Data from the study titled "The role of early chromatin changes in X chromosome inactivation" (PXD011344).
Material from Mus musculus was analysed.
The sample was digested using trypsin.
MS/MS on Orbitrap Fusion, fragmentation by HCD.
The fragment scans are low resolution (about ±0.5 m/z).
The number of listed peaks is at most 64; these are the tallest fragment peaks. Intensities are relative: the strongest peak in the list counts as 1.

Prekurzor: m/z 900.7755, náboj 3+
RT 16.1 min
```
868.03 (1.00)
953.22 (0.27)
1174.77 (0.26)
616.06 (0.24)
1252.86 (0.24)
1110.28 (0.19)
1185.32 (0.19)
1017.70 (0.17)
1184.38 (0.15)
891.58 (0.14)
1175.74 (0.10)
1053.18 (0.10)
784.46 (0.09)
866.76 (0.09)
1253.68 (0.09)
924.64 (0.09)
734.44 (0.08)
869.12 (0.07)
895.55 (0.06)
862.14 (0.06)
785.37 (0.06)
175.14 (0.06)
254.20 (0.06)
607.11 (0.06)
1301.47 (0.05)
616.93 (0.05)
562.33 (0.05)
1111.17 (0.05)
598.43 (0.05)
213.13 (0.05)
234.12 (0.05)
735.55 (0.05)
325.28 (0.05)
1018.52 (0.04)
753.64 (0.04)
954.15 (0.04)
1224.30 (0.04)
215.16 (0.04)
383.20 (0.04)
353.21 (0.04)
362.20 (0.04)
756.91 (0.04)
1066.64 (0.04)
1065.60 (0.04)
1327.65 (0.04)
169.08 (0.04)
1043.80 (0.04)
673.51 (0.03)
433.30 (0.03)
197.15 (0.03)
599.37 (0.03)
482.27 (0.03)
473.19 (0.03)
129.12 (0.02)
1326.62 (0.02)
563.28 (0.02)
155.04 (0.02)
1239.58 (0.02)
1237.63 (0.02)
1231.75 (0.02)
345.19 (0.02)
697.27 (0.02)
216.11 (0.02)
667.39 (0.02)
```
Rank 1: VPGVENAEGPAQREAPEGQGQGPQAAR
P(correct): 0.99
Next best: none found
PTMs: none
Chemical formula: C111H178N38O41
Calculated monoisotopic mass: 2699.3012 Da
Mass error: +1.3 ppm
Intensity explained: 54%
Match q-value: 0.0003
From protein: Protein phosphatase 1 regulatory subunit 12C (Ppp1r12c, Q3UMT1)
Location: 597-623
Taxon: Mus musculus
Observed mass: 2699.305 Da
Annotation:
868.03 → y26(3+)
953.22 → y19(2+)
1174.77 → y23(2+)
1252.86 → y25(2+)
1110.28 → y22(2+)
1017.70 → y20(2+)
1053.18 → y21(2+)
784.46 → y8
866.76 → b17(2+)
924.64 → y18(2+)
175.14 → y1
254.20 → b3
598.43 → y12(2+)
753.64 → b15(2+)
1224.30 → y24(2+)
353.21 → b4
169.08 → a2
197.15 → b2
482.27 → b5
667.39 → b7